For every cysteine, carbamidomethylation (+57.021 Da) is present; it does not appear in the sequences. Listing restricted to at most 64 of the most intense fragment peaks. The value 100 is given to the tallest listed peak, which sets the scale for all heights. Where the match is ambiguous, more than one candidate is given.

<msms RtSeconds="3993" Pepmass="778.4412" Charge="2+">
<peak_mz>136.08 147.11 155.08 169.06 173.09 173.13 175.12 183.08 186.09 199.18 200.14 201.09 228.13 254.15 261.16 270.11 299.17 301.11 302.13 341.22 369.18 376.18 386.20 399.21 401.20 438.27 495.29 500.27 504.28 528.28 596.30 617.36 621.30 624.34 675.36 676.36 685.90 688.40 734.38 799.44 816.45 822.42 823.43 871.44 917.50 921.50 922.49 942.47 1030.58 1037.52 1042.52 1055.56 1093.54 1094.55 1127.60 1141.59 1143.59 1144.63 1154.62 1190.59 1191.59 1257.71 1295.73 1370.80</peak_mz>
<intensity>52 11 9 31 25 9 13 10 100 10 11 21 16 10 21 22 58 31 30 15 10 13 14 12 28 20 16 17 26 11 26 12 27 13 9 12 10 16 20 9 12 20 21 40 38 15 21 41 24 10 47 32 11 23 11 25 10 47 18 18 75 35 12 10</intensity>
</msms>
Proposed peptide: GQILNLTQALKDNK
Confidence: 99%
Mods: none
Molecular formula: C67H118N20O22
Calculated monoisotopic mass: 1554.8730 Da
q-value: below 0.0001
Protein: Phosphatidylinositol 4-kinase type 2-alpha (PI4K2A, Q9BTU6)
Protein positions: 425-438
Protein's organism: Homo sapiens
Precursor neutral mass: 1554.868 Da
What each peak is:
147.11 → y1+
169.06 → b2-NH3+
186.09 → b2+
261.16 → y2+
299.17 → b3+
341.22 → internal ILN
376.18 → y3+
504.28 → y4+
617.36 → y5+
685.90 → y12++
688.40 → y6+
917.50 → y8+
922.49 → b9-NH3+
1030.58 → y9+
1127.60 → y10-NH3+
1144.63 → y10+
1257.71 → y11+
1295.73 → b12+
1370.80 → y12+

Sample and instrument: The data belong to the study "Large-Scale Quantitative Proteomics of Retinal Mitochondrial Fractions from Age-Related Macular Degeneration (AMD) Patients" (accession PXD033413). The sample comes from Homo sapiens. Sample conditions: material: retinal pigment epithelium, organelle-enriched fraction; clinical group: no AMD (Minnesota Grading System stage 1). The proteins had been digested by trypsin. The spectra were recorded on Orbitrap Fusion Lumos.